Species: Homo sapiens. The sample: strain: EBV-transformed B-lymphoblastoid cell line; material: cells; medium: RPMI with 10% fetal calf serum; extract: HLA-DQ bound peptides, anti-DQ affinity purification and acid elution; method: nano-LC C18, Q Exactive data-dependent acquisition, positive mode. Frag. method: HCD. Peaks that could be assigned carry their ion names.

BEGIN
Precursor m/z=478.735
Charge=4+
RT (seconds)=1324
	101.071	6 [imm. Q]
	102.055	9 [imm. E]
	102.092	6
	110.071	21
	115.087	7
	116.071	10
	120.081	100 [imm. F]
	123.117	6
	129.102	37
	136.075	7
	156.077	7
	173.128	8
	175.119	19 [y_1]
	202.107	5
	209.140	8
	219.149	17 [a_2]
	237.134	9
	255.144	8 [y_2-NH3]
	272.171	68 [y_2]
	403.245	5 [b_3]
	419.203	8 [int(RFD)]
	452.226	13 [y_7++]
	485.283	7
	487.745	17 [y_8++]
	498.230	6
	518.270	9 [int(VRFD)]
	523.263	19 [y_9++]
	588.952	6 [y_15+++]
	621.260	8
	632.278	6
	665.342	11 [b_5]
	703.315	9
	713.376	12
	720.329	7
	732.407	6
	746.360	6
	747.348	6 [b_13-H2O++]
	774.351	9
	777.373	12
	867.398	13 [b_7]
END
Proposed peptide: FVRFDSDAASQRMEPR
Assignment confidence: near certain
Formula: C81H126N26O26S | Share of listed intensity explained: 60% | Backbone bonds with an ion: 8 of 15 | Protein's organism: Homo sapiens | Precursor neutral mass: 1910.911 Da